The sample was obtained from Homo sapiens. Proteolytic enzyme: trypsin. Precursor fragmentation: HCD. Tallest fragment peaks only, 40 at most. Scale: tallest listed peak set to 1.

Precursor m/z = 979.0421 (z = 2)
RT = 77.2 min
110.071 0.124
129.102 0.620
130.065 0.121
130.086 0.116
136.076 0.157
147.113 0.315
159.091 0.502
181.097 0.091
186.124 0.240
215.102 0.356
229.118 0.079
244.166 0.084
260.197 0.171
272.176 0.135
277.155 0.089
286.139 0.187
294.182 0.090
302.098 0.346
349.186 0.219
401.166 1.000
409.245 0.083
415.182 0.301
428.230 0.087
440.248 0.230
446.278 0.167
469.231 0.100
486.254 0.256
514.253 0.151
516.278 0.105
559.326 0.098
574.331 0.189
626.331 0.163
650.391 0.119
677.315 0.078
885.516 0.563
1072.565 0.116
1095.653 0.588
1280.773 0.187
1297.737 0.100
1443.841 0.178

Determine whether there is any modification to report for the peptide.
The answer is no.

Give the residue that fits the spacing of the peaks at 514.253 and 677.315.
A residue mass of 163.063, that of tyrosine (Y), matches the observed gap of 163.062.

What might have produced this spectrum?
VDADIYGKPIPTIQWIK [almost certain, 99%]

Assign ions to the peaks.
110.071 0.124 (n/a)
129.102 0.620 (y_1-H2O)
130.065 0.121 (n/a)
130.086 0.116 (y_1-NH3)
136.076 0.157 (imm. Y)
147.113 0.315 (y_1)
159.091 0.502 (imm. W)
181.097 0.091 (n/a)
186.124 0.240 (internal GK)
215.102 0.356 (b_2)
229.118 0.079 (internal DI)
244.166 0.084 (n/a)
260.197 0.171 (y_2)
272.176 0.135 (n/a)
277.155 0.089 (internal IY)
286.139 0.187 (b_3)
294.182 0.090 (n/a)
302.098 0.346 (internal DAD)
349.186 0.219 (internal YGK)
401.166 1.000 (b_4)
409.245 0.083 (internal PIPT)
415.182 0.301 (internal DADI)
428.230 0.087 (internal IQW)
440.248 0.230 (internal PTIQ)
446.278 0.167 (y_3)
469.231 0.100 (n/a)
486.254 0.256 (a_5)
514.253 0.151 (b_5)
516.278 0.105 (n/a)
559.326 0.098 (n/a)
574.331 0.189 (y_4)
626.331 0.163 (internal PTIQW)
650.391 0.119 (internal PIPTIQ)
677.315 0.078 (b_6)
885.516 0.563 (y_7)
1072.565 0.116 (b_10)
1095.653 0.588 (y_9)
1280.773 0.187 (y_11)
1297.737 0.100 (n/a)
1443.841 0.178 (y_12)